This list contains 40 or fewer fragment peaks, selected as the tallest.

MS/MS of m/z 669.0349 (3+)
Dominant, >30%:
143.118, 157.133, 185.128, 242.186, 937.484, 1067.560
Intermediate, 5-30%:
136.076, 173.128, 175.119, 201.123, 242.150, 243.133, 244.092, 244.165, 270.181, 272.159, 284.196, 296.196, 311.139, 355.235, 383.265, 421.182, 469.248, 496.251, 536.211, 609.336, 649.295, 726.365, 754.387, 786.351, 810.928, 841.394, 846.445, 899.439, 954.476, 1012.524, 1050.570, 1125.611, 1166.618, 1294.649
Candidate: LSLAISASHLILHIDC[Carbamidomethyl]NK - secure
Modified residues: carbamidomethylation on C16; Formula: C88H149N25O26S; Matched intensity: 27%; Cleavages seen: 11 of 17; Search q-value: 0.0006; Species: Homo sapiens; Observed mass: 2004.083 Da
Matched peaks:
y_3	421.18
y_4	536.21
y_5	649.30
y_6	786.35
y_7	899.44
y_8	1012.52
y_9	1125.61
y_13++	754.39
y_14++	810.93
y_15++	846.45
b_2	201.12
b_3-H2O	296.20
a_2	173.13
internal-SLA	272.16

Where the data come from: Species sampled: Homo sapiens. The sample: strain: HEK293T; material: recombinant protein purified from conditioned medium; genotype: wild type; protein: FBN1 N-terminal fragment. Protein cleavage by trypsin. The mass spectrometer used was Q Exactive, with HCD as the fragmentation method.